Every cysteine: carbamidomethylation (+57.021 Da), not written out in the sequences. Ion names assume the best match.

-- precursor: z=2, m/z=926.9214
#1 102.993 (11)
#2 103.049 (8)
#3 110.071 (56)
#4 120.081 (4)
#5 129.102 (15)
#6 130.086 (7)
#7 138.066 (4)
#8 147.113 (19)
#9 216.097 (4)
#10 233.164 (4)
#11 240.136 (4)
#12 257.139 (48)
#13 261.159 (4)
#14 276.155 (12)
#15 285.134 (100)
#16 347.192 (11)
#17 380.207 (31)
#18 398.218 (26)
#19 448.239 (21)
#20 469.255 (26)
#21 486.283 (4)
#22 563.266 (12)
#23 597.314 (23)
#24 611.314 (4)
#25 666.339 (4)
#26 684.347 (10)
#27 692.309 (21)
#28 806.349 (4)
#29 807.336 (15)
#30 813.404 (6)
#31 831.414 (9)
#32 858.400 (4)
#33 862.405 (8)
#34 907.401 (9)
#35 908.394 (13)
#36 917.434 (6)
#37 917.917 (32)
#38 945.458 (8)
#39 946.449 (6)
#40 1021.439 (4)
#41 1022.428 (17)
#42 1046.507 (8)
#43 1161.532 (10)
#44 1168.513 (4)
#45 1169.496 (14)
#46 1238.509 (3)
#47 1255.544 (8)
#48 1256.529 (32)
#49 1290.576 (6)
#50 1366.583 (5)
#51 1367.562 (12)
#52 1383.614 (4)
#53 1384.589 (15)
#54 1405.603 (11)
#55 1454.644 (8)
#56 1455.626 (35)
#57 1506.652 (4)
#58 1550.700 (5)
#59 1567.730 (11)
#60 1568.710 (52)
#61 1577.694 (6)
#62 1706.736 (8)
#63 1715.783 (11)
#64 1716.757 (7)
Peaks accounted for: 147.113: y1; 276.155: y2; 347.192: y3; 448.239: y4; 563.266: y5; 692.309: y6; 807.336: y7; 908.394: y8; 1022.428: y9; 1169.496: y10; 1256.529: y11; 1384.589: y12; 1455.626: y13; 1568.710: y14; 1715.783: y15; 858.400: y15++; 285.134: b2; 398.218: b3; 469.255: b4; 597.314: b5; 684.347: b6; 831.414: b7; 945.458: b8; 1046.507: b9; 1161.532: b10; 1290.576: b11; 1405.603: b12; 1506.652: b13; 1577.694: b14; 1706.736: b15; 129.102: y1-H2O; 130.086: y1-NH3; 1238.509: y11-H2O; 1366.583: y12-H2O; 1367.562: y12-NH3; 1550.700: y14-H2O; 380.207: b3-H2O; 666.339: b6-H2O; 813.404: b7-H2O; 257.139: a2; 917.917: p-H2O++; 216.097: internal-QS; 233.164: internal-FL-CO; 261.159: internal-FL; 110.071: imm H; 120.081: imm F
Leading candidate: HFLAQSFNTN[Deamidated]EDTAEK
Match probability: 98%
Elemental formula: C80H117N21O30 | Theoretical neutral mass: 1851.8275 Da | Error: +0.4 ppm | Cleavages seen: 15 of 15 | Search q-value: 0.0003

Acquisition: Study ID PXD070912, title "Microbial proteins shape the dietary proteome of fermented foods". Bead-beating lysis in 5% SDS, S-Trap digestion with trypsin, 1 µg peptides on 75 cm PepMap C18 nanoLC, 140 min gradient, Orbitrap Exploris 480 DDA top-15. Sample conditions: material: tempeh; extract: SDS lysate, S-Trap tryptic peptides. The peptides result from digestion with trypsin. Which instrument and fragmentation? Orbitrap Exploris 480 and HCD.